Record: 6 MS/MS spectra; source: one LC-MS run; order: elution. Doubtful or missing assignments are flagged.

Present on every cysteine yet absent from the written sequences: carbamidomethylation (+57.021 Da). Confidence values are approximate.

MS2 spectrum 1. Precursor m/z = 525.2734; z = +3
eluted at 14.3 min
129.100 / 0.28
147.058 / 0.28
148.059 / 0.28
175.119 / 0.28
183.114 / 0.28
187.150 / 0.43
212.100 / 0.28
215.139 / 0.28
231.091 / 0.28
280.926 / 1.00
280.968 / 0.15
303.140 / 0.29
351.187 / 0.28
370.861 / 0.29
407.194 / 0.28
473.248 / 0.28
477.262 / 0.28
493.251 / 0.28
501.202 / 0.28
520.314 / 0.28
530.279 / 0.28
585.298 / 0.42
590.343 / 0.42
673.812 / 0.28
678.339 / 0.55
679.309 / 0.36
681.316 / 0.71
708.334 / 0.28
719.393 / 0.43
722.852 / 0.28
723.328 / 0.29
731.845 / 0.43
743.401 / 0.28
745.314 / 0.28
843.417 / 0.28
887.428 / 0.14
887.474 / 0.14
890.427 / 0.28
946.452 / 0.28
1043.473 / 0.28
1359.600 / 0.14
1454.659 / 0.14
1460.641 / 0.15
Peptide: unidentified

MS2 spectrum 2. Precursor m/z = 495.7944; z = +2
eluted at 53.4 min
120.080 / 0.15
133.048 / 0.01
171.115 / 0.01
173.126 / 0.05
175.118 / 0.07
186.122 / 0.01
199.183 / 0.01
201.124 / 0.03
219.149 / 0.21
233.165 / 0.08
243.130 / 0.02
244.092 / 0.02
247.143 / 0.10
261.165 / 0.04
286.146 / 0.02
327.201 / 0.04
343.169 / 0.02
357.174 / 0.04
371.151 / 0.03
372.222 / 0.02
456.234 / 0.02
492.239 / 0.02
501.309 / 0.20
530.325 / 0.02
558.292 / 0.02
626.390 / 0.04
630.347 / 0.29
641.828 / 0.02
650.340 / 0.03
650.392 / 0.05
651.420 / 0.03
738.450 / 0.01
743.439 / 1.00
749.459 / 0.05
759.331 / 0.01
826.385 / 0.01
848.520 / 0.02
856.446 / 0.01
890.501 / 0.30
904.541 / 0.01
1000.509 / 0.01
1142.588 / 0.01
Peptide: VFLENVIR selected as M+1
Confidence: 0.85
Fragment assignments: 120.080 = F immonium, 175.118 = y1, 219.149 = a2, 244.092 = EN internal, 247.143 = b2, 327.201 = NVI internal, 357.174 = LEN internal, 372.222 = y6^2, 501.309 = y4, 630.347 = y5, 743.439 = y6, 890.501 = y7

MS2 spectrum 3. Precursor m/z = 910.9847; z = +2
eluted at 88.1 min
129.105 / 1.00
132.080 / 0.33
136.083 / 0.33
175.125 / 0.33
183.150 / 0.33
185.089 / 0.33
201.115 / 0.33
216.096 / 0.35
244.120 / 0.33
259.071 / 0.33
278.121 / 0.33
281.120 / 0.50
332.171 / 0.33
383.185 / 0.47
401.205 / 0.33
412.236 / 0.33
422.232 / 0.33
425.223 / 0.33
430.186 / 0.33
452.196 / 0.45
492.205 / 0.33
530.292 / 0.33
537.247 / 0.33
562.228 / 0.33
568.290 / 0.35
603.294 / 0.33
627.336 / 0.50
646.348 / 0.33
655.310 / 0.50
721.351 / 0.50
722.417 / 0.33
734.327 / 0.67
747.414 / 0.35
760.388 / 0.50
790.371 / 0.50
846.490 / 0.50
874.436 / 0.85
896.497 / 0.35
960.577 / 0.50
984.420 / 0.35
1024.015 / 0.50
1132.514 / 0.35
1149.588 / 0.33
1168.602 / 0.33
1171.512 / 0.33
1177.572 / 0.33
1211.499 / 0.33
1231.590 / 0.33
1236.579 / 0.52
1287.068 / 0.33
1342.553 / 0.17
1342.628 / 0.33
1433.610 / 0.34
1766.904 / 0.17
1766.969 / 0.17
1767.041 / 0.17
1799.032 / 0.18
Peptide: unassigned

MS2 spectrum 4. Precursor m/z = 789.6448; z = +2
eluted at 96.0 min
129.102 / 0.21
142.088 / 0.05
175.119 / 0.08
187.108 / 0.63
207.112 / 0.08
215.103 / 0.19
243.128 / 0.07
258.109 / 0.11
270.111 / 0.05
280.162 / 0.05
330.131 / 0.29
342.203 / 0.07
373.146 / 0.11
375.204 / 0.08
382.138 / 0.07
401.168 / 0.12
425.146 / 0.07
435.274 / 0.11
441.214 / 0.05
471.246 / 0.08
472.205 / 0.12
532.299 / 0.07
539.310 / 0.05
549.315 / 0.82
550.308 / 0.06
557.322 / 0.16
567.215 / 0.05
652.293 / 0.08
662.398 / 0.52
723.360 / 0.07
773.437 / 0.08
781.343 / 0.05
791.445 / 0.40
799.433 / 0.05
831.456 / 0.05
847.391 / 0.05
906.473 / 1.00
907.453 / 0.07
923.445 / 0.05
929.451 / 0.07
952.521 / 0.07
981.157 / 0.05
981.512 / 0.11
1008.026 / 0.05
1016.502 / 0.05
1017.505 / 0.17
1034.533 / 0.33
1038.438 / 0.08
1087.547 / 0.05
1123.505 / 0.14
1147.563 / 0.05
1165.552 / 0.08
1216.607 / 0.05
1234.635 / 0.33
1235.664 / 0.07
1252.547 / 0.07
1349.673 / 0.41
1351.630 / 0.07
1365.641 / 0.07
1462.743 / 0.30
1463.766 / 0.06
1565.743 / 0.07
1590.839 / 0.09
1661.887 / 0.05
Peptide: unassigned

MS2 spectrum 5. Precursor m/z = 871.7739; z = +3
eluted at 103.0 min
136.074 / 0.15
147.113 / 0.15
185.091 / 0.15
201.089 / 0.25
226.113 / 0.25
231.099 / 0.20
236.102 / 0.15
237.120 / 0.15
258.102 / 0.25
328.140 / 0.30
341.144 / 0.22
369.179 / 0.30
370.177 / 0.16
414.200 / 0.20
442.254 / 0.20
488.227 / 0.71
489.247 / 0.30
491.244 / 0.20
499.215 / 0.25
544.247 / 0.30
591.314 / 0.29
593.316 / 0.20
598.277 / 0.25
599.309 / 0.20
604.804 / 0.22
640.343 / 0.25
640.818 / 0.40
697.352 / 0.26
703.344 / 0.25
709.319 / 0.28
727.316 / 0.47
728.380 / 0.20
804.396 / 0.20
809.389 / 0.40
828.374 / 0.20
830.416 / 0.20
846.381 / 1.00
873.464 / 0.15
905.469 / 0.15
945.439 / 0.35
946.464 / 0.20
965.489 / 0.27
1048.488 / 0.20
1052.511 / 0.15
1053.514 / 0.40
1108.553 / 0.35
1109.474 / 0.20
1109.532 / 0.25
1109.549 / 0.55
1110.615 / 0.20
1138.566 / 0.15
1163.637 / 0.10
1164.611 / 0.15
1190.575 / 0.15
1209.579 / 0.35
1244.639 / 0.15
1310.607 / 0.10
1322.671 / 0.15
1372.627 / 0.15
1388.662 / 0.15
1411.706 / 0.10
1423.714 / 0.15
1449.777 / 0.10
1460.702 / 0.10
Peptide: YWVNIQTTGAGLGKM(ox)FEIPQDTK
Confidence: 0.30
Fragment assignments: 136.074 = Y immonium, 147.113 = y1, 237.120 = y4-H2O^2, 489.247 = y8^2, 491.244 = y4, 703.344 = y12-NH3^2, 804.396 = b6, 830.416 = y7, 905.469 = b7, 1053.514 = b19-NH3^2

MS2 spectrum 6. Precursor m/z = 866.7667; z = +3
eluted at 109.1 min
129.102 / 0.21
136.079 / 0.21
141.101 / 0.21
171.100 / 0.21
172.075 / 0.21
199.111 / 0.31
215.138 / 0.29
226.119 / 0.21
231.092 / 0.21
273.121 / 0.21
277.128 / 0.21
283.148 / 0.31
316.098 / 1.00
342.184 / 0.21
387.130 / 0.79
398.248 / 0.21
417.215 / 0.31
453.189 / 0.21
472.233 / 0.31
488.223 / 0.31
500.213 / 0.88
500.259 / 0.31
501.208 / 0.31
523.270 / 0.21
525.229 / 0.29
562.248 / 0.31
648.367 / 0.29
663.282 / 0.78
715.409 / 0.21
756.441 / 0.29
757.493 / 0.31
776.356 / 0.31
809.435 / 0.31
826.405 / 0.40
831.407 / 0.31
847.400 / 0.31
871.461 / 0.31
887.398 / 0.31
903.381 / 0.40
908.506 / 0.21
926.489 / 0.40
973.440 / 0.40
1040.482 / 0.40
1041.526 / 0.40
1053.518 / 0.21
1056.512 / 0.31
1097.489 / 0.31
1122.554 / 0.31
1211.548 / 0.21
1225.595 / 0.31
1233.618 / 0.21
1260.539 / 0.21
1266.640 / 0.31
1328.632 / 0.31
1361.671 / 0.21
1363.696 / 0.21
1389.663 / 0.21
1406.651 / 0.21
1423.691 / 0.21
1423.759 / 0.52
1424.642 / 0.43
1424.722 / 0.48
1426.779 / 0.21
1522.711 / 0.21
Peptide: no peptide assigned

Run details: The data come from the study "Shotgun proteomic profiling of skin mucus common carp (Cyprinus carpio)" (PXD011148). Material from Cyprinus carpio was analysed. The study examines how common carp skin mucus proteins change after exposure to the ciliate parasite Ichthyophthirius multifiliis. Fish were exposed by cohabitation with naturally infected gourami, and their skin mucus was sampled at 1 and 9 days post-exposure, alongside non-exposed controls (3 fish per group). The sample: material: skin mucus; treatment: non-exposed control; group: non-exposed control. The peptides result from digestion with trypsin. Mass spectrometer: TripleTOF 5600.